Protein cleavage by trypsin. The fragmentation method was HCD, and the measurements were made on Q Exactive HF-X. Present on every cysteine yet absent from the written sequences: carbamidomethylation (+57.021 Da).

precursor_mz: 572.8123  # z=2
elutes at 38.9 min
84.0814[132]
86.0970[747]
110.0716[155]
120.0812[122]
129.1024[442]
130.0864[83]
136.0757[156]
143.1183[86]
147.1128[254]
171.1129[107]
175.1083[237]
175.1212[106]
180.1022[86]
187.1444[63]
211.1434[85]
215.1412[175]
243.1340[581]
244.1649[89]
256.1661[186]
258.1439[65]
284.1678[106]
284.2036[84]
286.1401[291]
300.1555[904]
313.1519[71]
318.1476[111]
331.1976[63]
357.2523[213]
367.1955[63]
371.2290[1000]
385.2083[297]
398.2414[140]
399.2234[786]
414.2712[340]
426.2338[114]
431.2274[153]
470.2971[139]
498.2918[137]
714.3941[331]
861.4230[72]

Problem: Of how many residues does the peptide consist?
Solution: It contains 10 residues.

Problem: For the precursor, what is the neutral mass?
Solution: Take the m/z, subtract 1.00728, multiply what remains by 2, and you get 1143.610 Da.

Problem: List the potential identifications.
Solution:
  IGIM(+15.99)PGYIHK (confidence 0.99)

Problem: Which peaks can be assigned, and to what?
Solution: [(147.1128, "y_1"), (284.1678, "y_2"), (714.3941, "y_6"), (861.4230, "y_7"), (171.1129, "b_2"), (431.2274, "b_4"), (129.1024, "y_1-H2O"), (130.0864, "y_1-NH3"), (143.1183, "a_2"), (318.1476, "internal-GIM(+15.99)"), (84.0814, "immonium K-NH3"), (86.0970, "immonium L/I"), (110.0716, "immonium H"), (136.0757, "immonium Y")]

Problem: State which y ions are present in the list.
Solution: y1, y2, y6 and y7.

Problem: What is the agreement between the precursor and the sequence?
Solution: The mass error is -0.9 ppm, as the calculated m/z is 572.8128.

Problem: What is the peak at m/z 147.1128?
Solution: m/z 147.1128 is y_1: the last residue (K), charge 1+.

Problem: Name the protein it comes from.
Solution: Succinate--CoA ligase [ADP-forming] subunit alpha, mitochondrial (SUCA, D7FJ40), residues 160 to 169.